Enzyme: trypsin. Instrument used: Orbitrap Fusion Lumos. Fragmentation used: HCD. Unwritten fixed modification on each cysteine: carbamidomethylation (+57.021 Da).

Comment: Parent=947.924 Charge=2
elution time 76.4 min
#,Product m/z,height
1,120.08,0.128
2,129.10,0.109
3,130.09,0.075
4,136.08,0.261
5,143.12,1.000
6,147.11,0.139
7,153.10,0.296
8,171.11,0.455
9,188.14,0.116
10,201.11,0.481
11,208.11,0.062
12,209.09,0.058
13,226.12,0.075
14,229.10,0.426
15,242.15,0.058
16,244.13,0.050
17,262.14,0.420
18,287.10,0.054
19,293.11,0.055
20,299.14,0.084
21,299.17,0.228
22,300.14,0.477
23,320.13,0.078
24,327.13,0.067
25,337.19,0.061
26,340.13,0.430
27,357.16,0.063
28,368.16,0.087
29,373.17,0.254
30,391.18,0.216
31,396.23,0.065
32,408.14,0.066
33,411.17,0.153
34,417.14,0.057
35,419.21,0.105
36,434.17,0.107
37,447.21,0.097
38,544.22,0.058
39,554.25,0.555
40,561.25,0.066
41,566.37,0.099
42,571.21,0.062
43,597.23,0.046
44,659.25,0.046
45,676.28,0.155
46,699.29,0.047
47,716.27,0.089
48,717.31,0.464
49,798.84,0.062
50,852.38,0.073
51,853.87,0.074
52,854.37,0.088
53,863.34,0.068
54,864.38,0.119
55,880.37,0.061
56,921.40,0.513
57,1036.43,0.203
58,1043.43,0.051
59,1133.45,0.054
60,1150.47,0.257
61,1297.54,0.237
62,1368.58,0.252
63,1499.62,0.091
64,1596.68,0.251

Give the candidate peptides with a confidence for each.
* GLQPMAFNDGFYYEDK (0.99)

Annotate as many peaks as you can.
120.08: immonium F
129.10: y(1)-H2O
130.09: y(1)-NH3
136.08: immonium Y
143.12: a(2)
147.11: y(1)
153.10: b(2)-H2O
171.11: b(2)
201.11: int(PM-CO)
226.12: int(QP)
229.10: int(PM)
242.15: int(LQ)
244.13: y(2)-H2O
262.14: y(2)
287.10: int(NDG)
293.11: int(YE)
299.14: int(YY-CO)
299.17: b(3)
300.14: int(PMA)
320.13: int(DGF)
327.13: int(YY)
357.16: int(QPM)
368.16: int(GFY)
373.17: y(3)-H2O
391.18: y(3)
396.23: b(4)
408.14: int(YED)
434.17: int(FNDG)
447.21: int(PMAF)
554.25: y(4)
561.25: int(PMAFN)
571.21: int(YYED)
676.28: y(11)-NH3++
717.31: y(5)
798.84: y(13)++
853.87: y(14)-H2O++
854.37: y(14)-H2O++ 13C
864.38: y(6)
921.40: y(7)
1036.43: y(8)
1133.45: y(9)-NH3
1150.47: y(9)
1297.54: y(10)
1368.58: y(11)
1499.62: y(12)
1596.68: y(13)

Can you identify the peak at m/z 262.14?
Peak m/z 262.14 -> y(2): the last 2 residues (DK), charge 1+.

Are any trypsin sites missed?
None were missed.